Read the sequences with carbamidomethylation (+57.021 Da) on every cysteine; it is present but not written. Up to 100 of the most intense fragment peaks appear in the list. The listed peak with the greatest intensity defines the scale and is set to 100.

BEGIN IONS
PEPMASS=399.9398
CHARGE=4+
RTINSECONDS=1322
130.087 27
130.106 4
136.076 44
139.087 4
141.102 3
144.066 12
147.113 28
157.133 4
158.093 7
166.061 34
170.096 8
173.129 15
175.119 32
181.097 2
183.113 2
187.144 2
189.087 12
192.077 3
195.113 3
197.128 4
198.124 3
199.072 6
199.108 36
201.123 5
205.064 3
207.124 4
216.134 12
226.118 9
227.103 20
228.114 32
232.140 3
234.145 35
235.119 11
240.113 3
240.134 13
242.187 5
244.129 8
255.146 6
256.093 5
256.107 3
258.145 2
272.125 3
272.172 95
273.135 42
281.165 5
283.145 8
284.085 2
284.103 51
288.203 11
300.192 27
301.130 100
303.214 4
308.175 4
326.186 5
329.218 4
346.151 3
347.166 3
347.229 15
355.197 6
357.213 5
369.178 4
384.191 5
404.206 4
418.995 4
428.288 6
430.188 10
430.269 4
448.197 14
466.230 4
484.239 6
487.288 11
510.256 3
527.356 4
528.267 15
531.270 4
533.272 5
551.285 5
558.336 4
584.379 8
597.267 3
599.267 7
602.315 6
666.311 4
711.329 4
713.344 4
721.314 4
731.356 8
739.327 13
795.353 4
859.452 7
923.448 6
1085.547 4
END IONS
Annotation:
130.087 y1-NH3
136.076 imm Y
147.113 y1
216.134 y2-H2O
234.145 y2
283.145 a2
329.218 y3-H2O
347.229 y3
355.197 int. PEK
430.188 b3-H2O
430.269 y4-CH4SO
448.197 b3
484.239 int. PEKE
487.288 y5-CH4SO
533.272 y5-H2O
551.285 y5
599.267 int. PEKED
602.315 y6-CH4SO
666.311 y6
731.356 y7-CH4SO
795.353 y7
859.452 y8-CH4SO
923.448 y8
1085.547 y10-CH4SO
Top hit: FYHPEKEDGM(+15.99)LSK
Conf.: 99%
Other contenders: none found
Molecular formula: C71H105N17O23S | Monoisotopic mass: 1595.7290 Da | Precursor error: +0.7 ppm | Matched intensity: 26% | Bonds covered: 8 of 12 | Protein: Complement C3 (C3, A0A9L0RG95) | Protein positions: 1565-1577 | Measured neutral mass: 1595.730 Da | Order not shown by the fragments: F1-H3, P4-E5, G9-M10

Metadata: Origin (species): Equus caballus. Sample conditions: material: synovial fluid; health: healthy; collection: post mortem, abattoir; extract: ProteoMiner low-abundance protein enrichment, on-bead tryptic digest. The protease here was trypsin. Which instrument? Q Exactive.